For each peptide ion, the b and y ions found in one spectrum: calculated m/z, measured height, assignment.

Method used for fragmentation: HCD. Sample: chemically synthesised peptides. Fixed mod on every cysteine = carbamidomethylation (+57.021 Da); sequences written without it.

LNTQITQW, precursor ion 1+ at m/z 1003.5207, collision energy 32
(205.097, 3) = y1
(228.134, 75) = b2
(329.182, 55) = b3
(333.156, 20) = y2
(434.203, 11) = y3
(457.241, 100) = b4
(547.287, 5) = y4
(570.325, 41) = b5
(671.372, 11) = b6
(675.346, 2) = y5
(799.431, 4) = b7

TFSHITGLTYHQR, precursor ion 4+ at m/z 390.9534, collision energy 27
(175.119, 26) = y1
(220.622, 53) = y3²⁺
(249.123, 9) = b2
(302.154, 23) = y4²⁺
(303.178, 34) = y2
(352.677, 31) = y5²⁺
(409.219, 100) = y6²⁺
(429.229, 8) = b8²⁺
(437.730, 42) = y7²⁺
(438.230, 86) = y11³⁺
(440.236, 85) = y3
(479.753, 14) = b9²⁺
(487.253, 58) = y12³⁺
(488.254, 92) = y8²⁺
(544.796, 30) = y9²⁺
(586.298, 7) = b5
(603.300, 73) = y4
(613.325, 13) = y10²⁺
(656.841, 8) = y11²⁺
(704.347, 68) = y5
(857.452, 8) = b8
(874.453, 24) = y7
(975.501, 25) = y8

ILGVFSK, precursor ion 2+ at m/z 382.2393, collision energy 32
(147.113, 28) = y1
(227.175, 15) = b2
(234.145, 79) = y2
(284.197, 3) = b3
(381.213, 77) = y3
(480.282, 9) = y4
(537.303, 100) = y5
(650.387, 54) = y6

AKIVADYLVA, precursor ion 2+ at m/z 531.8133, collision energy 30
(189.123, 47) = y2
(200.139, 6) = b2
(302.207, 1) = y3
(313.223, 4) = b3
(381.213, 6) = b7²⁺
(412.292, 8) = b4
(437.755, 2) = b8²⁺
(465.271, 1) = y4
(483.329, 6) = b5
(598.356, 16) = b6
(761.419, 78) = b7
(874.503, 100) = b8
(973.572, 6) = b9

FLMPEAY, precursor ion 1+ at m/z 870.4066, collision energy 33
(182.081, 16) = y1
(253.118, 11) = y2
(261.160, 47) = b2
(382.161, 7) = y3
(392.200, 3) = b3
(479.214, 100) = y4
(489.253, 2) = b4
(610.254, 16) = y5
(689.333, 2) = b6

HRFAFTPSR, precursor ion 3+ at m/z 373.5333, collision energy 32
(147.587, 10) = b2²⁺
(175.119, 42) = y1
(180.106, 18) = y3²⁺
(221.121, 18) = b3²⁺
(230.629, 2) = y4²⁺
(256.640, 31) = b4²⁺
(262.151, 21) = y2
(294.167, 21) = b2
(330.174, 10) = b5²⁺
(359.204, 100) = y3
(380.698, 2) = b6²⁺
(441.236, 8) = b3
(460.251, 19) = y4
(491.267, 6) = y8²⁺
(512.273, 37) = b4
(607.320, 6) = y5
(659.341, 17) = b5
(678.357, 2) = y6

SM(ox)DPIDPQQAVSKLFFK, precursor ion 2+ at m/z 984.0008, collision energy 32
(147.113, 14) = y1
(235.075, 28) = b2
(294.181, 25) = y2
(350.102, 65) = b3
(441.250, 17) = y3
(447.154, 12) = b4
(554.334, 14) = y4
(560.238, 13) = b5
(646.872, 38) = y11²⁺
(675.265, 27) = b6
(682.429, 11) = y5
(704.385, 14) = y12²⁺
(707.338, 1) = b13²⁺
(769.461, 32) = y6
(809.454, 38) = y14²⁺
(837.414, 1) = b15²⁺
(866.967, 6) = y15²⁺
(868.529, 11) = y7
(900.377, 2) = b8
(939.566, 18) = y8
(1028.435, 2) = b9
(1067.625, 11) = y9
(1099.472, 3) = b10
(1195.683, 4) = y10
(1198.541, 3) = b11
(1292.736, 100) = y11
(1407.763, 23) = y12
(1520.847, 3) = y13
(1526.752, 1) = b14
(1617.900, 5) = y14
(1732.927, 1) = y15

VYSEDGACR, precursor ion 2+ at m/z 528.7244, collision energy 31
(175.119, 3) = y1
(263.139, 14) = b2
(335.150, 2) = y2
(350.171, 3) = b3
(406.187, 1) = y3
(463.208, 23) = y4
(479.190, 2) = y8²⁺
(578.235, 17) = y5
(707.278, 14) = y6
(794.310, 100) = y7
(957.373, 18) = y8

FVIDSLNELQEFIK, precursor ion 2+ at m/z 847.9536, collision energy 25
(147.113, 18) = y1
(247.144, 100) = b2
(260.197, 14) = y2
(360.228, 16) = b3
(407.265, 17) = y3
(475.255, 16) = b4
(536.308, 22) = y4
(562.287, 16) = b5
(610.830, 4) = y10²⁺
(664.366, 25) = y5
(668.343, 2) = y11²⁺
(675.371, 8) = b6
(724.885, 51) = y12²⁺
(774.419, 3) = y13²⁺
(777.451, 28) = y6
(789.414, 4) = b7
(906.493, 21) = y7
(918.457, 9) = b8
(1020.536, 77) = y8
(1031.541, 7) = b9
(1133.620, 28) = y9
(1159.599, 4) = b10
(1220.652, 45) = y10
(1288.642, 6) = b11
(1335.679, 86) = y11
(1435.710, 5) = b12
(1448.763, 71) = y12
(1547.832, 2) = y13
(1548.794, 4) = b13

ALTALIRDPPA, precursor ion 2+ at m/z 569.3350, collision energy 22
(185.128, 42) = b2
(187.108, 39) = y2
(284.160, 87) = y3
(286.176, 35) = b3
(357.213, 32) = b4
(391.232, 8) = y7²⁺
(399.187, 36) = y4
(426.751, 3) = y8²⁺
(427.758, 3) = b8²⁺
(470.297, 43) = b5
(476.285, 17) = b9²⁺
(477.274, 75) = y9²⁺
(524.811, 16) = b10²⁺
(533.816, 6) = y10²⁺
(555.289, 54) = y5
(583.381, 14) = b6
(668.373, 100) = y6
(739.482, 36) = b7
(781.457, 60) = y7
(852.494, 42) = y8
(854.509, 66) = b8
(951.562, 24) = b9
(953.541, 68) = y9

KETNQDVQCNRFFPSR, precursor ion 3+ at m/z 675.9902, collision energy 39
(175.119, 100) = y1
(258.145, 15) = b2
(262.151, 14) = y2
(359.204, 63) = y3
(462.246, 7) = y7²⁺
(473.235, 3) = b4
(506.272, 27) = y4
(542.261, 14) = y8²⁺
(606.291, 17) = y9²⁺
(653.341, 22) = y5
(655.825, 98) = y10²⁺
(687.315, 3) = b11²⁺
(713.338, 32) = y11²⁺
(716.321, 3) = b6
(777.368, 25) = y12²⁺
(834.389, 25) = y13²⁺
(884.913, 56) = y14²⁺
(949.434, 31) = y15²⁺